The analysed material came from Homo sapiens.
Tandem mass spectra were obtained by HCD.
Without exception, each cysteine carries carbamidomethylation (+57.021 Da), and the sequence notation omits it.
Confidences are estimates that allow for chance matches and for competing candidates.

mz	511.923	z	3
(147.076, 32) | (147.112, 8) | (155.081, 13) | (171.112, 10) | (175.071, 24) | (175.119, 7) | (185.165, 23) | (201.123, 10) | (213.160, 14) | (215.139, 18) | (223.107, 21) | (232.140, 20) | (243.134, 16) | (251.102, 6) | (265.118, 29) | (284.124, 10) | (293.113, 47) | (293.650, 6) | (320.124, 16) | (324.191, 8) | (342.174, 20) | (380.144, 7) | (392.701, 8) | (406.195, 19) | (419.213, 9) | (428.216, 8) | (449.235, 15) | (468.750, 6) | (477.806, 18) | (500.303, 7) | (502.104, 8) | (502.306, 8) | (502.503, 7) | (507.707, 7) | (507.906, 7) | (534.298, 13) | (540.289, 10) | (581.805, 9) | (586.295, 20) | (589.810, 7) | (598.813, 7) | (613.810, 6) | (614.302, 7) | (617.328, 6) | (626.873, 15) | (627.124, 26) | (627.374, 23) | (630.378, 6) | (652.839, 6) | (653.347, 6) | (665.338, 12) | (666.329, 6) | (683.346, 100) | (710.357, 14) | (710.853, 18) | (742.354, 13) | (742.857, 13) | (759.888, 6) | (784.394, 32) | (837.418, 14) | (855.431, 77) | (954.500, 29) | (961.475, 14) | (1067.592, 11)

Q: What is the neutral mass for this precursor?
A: It comes to 1532.747 Da, via (m/z − 1.00728) × 3.

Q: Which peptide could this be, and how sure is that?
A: SSYELVATPHNTSK
Conf.: 99%

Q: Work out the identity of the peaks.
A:
- 147.11: y1
- 449.24: y4
- 586.30: y5
- 293.65: y5++
- 683.35: y6
- 342.17: y6++
- 784.39: y7
- 392.70: y7++
- 855.43: y8
- 428.22: y8++
- 954.50: y9
- 1067.59: y10
- 534.30: y10++
- 598.81: y11++
- 175.07: b2
- 665.34: y6-H2O
- 837.42: y8-H2O
- 419.21: y8-H2O++
- 468.75: y9-H2O++
- 589.81: y11-H2O++
- 320.12: b3-H2O
- 147.08: a2
- 171.11: int VA
- 185.17: int LV-CO
- 213.16: int LV
- 215.14: int EL-CO
- 223.11: int SY-CO
- 243.13: int EL
- 251.10: int SY
- 265.12: int YE-CO
- 293.11: int YE
- 380.14: int SYE
- 406.20: int YEL

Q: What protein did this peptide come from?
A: 7SK snRNA methylphosphate capping enzyme (MEPCE, Q7L2J0), residues 659 to 672.

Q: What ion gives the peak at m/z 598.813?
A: The peak at m/z 598.813 comes from y11++, that is, the last 11 residues (ELVATPHNTSK), charge 2+.